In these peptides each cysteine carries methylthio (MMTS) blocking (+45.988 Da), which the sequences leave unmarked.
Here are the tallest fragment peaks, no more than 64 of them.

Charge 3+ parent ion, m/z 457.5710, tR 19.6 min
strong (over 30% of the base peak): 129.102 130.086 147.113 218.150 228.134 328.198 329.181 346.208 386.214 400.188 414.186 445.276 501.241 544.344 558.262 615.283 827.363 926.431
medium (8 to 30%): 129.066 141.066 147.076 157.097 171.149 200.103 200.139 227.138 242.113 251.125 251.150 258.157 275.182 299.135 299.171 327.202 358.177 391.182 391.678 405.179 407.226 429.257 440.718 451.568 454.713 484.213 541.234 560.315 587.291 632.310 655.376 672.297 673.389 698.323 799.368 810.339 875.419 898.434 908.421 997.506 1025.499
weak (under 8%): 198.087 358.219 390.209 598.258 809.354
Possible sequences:
1. RTQDGGT[-18.0106]EVVQAK (confidence 90%)
Mods: dehydration on T7; Elemental formula: C56H95N19O21; Precursor mass error: -2.8 ppm; Share of listed intensity explained: 79%; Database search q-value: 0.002; Taxon: Marchantia polymorpha; Precursor neutral mass: 1369.691 Da; Stretches of unproven order: R1-T2
Ions assigned: 129.102 -> y1-H2O | 130.086 -> y1-NH3 | 141.066 -> internal GT[-18.0106] | 147.113 -> y1 | 198.087 -> internal GGT[-18.0106] | 200.103 -> internal QA | 200.139 -> y2-H2O | 218.150 -> y2 | 228.134 -> internal VQ | 251.125 -> b4²⁺ | 258.157 -> b2 | 299.171 -> internal VQA | 327.202 -> internal VVQ | 328.198 -> y3-H2O | 329.181 -> y3-NH3 | 346.208 -> y3 | 358.219 -> a3 | 386.214 -> b3 | 405.179 -> b8-H2O²⁺ | 407.226 -> y8²⁺ | 414.186 -> b8²⁺ | 445.276 -> y4 | 451.568 -> parent-H2O³⁺ | 454.713 -> b9-H2O²⁺ | 484.213 -> b4-NH3 | 501.241 -> b4 | 541.234 -> b5-NH3 | 544.344 -> y5 | 558.262 -> b5 | 587.291 -> a6 | 598.258 -> b6-NH3 | 615.283 -> b6 | 655.376 -> y6-H2O | 673.389 -> y6 | 698.323 -> b7 | 799.368 -> a8 | 809.354 -> b8-H2O | 810.339 -> b8-NH3 | 827.363 -> b8 | 898.434 -> a9 | 908.421 -> b9-H2O | 926.431 -> b9 | 997.506 -> a10 | 1025.499 -> b10

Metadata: The sample under study is from Marchantia polymorpha. The enzyme used for digestion was trypsin. Instrument and fragmentation method: Orbitrap Exploris 480, HCD.